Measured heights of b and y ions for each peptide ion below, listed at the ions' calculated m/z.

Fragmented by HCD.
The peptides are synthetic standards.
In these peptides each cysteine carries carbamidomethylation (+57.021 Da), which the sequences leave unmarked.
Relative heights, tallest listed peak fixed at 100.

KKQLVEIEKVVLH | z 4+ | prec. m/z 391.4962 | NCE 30
129.102 Th / 57 (b2(2+))
156.077 Th / 100 (y1)
184.618 Th / 2 (y3(2+))
234.152 Th / 7 (y4(2+))
242.150 Th / 3 (y6(3+))
249.674 Th / 2 (b4(2+))
257.197 Th / 4 (b2)
269.161 Th / 38 (y2)
298.200 Th / 8 (y5(2+))
362.721 Th / 4 (y6(2+))
363.729 Th / 3 (b6(2+))
368.229 Th / 47 (y3)
385.256 Th / 5 (b3)
399.252 Th / 3 (b10(3+))
419.263 Th / 18 (y7(2+))
467.298 Th / 27 (y4)
478.961 Th / 4 (y12(3+))
483.785 Th / 23 (y8(2+))
484.792 Th / 5 (b8(2+))
498.340 Th / 7 (b4)
533.319 Th / 11 (y9(2+))
589.861 Th / 3 (y10(2+))
595.393 Th / 14 (y5)
597.408 Th / 3 (b5)
724.435 Th / 14 (y6)
726.451 Th / 6 (b6)
837.519 Th / 5 (y7)
839.535 Th / 3 (b7)
966.562 Th / 2 (y8)
968.578 Th / 4 (b8)

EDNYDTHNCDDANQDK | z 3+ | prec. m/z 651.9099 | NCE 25
147.113 Th / 1 (y1)
245.077 Th / 6 (b2)
262.140 Th / 5 (y2)
359.120 Th / 4 (b3)
483.185 Th / 2 (y8(2+))
504.241 Th / 8 (y4)
540.207 Th / 2 (y9(2+))
575.278 Th / 12 (y5)
608.736 Th / 12 (y10(2+))
659.260 Th / 47 (y11(2+))
690.305 Th / 15 (y6)
716.773 Th / 100 (y12(2+))
798.305 Th / 44 (y13(2+))
805.332 Th / 12 (y7)
855.326 Th / 30 (y14(2+))
912.840 Th / 11 (y15(2+))
965.363 Th / 2 (y8)
1079.406 Th / 4 (y9)

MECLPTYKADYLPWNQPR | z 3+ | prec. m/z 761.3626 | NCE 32
175.119 Th / 3 (y1)
261.090 Th / 15 (b2)
272.172 Th / 8 (y2)
399.206 Th / 18 (y6(2+))
400.230 Th / 3 (y3)
421.121 Th / 28 (b3)
514.273 Th / 14 (y4)
534.205 Th / 2 (b4)
694.359 Th / 2 (y11(2+))
700.353 Th / 15 (y5)
775.891 Th / 3 (y12(2+))
797.405 Th / 100 (y6)
874.941 Th / 14 (y14(2+))
895.369 Th / 1 (b7)
910.489 Th / 9 (y7)
931.483 Th / 3 (y15(2+))
1011.499 Th / 4 (y16(2+))
1073.553 Th / 10 (y8)
1076.020 Th / 2 (y17(2+))
1188.580 Th / 9 (y9)
1209.528 Th / 5 (b10)
1259.617 Th / 14 (y10)
1372.591 Th / 3 (b11)
1387.712 Th / 5 (y11)
1550.775 Th / 2 (y12)

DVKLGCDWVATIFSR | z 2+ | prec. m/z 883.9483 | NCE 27
175.119 Th / 15 (y1)
215.103 Th / 4 (b2)
262.151 Th / 5 (y2)
343.198 Th / 13 (b3)
409.219 Th / 15 (y3)
456.282 Th / 43 (b4)
513.303 Th / 13 (b5)
522.303 Th / 7 (y4)
623.351 Th / 11 (y5)
673.334 Th / 6 (b6)
694.388 Th / 30 (y6)
776.901 Th / 100 (y13(2+))
788.361 Th / 16 (b7)
793.457 Th / 12 (y7)
826.435 Th / 70 (y14(2+))
979.536 Th / 24 (y8)
1094.563 Th / 12 (y9)
1254.594 Th / 11 (y10)
1311.615 Th / 54 (y11)
1358.677 Th / 5 (b12)
1424.699 Th / 29 (y12)

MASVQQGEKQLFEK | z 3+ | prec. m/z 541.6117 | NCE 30
147.113 Th / 16 (y1)
203.085 Th / 25 (b2)
276.155 Th / 11 (y2)
290.117 Th / 5 (b3)
423.224 Th / 11 (y3)
489.766 Th / 2 (y8(2+))
536.308 Th / 6 (y4)
553.796 Th / 5 (y9(2+))
600.806 Th / 4 (b11(2+))
617.825 Th / 20 (y10(2+))
664.366 Th / 5 (y5)
667.359 Th / 19 (y11(2+))
710.875 Th / 100 (y12(2+))
746.394 Th / 90 (y13(2+))
792.461 Th / 5 (y6)
921.504 Th / 2 (y7)
978.525 Th / 17 (y8)
1106.584 Th / 9 (y9)
1234.643 Th / 4 (y10)

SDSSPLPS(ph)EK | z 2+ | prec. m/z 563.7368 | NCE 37
147.113 Th / 63 (y1)
203.066 Th / 100 (b2)
276.155 Th / 10 (y2)
290.098 Th / 15 (b3)
375.675 Th / 6 (y6(2+))
540.207 Th / 18 (y4)
750.343 Th / 21 (y6)
924.407 Th / 5 (y8)

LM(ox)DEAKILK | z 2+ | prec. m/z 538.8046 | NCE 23
147.113 Th / 42 (y1)
260.197 Th / 15 (y2)
261.127 Th / 23 (b2)
373.281 Th / 7 (y3)
376.154 Th / 5 (b3)
409.210 Th / 5 (b7(2+))
465.752 Th / 6 (b8(2+))
482.263 Th / 49 (y8(2+))
505.196 Th / 6 (b4)
572.413 Th / 6 (y5)
576.233 Th / 7 (b5)
701.456 Th / 12 (y6)
704.328 Th / 8 (b6)
816.483 Th / 100 (y7)
930.496 Th / 38 (b8)
963.518 Th / 10 (y8)

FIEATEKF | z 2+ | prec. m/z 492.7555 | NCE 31
166.086 Th / 19 (y1)
261.160 Th / 36 (b2)
294.181 Th / 48 (y2)
390.202 Th / 9 (b3)
423.224 Th / 12 (y3)
524.271 Th / 20 (y4)
595.309 Th / 47 (y5)
724.351 Th / 100 (y6)
837.435 Th / 29 (y7)

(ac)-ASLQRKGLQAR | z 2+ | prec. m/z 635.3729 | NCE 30
175.119 Th / 100 (y1)
201.087 Th / 27 (b2)
246.156 Th / 20 (y2)
314.171 Th / 27 (b3)
374.215 Th / 14 (y3)
414.762 Th / 6 (y7(2+))
448.769 Th / 5 (b8(2+))
478.791 Th / 11 (y8(2+))
487.299 Th / 7 (y4)
512.799 Th / 9 (b9(2+))
535.333 Th / 7 (y9(2+))
544.320 Th / 64 (y5)
548.317 Th / 10 (b10(2+))
578.849 Th / 11 (y10(2+))
598.331 Th / 33 (b5)
672.415 Th / 81 (y6)
726.426 Th / 17 (b6)
783.447 Th / 6 (b7)
896.531 Th / 19 (b8)
1024.590 Th / 15 (b9)
1095.627 Th / 34 (b10)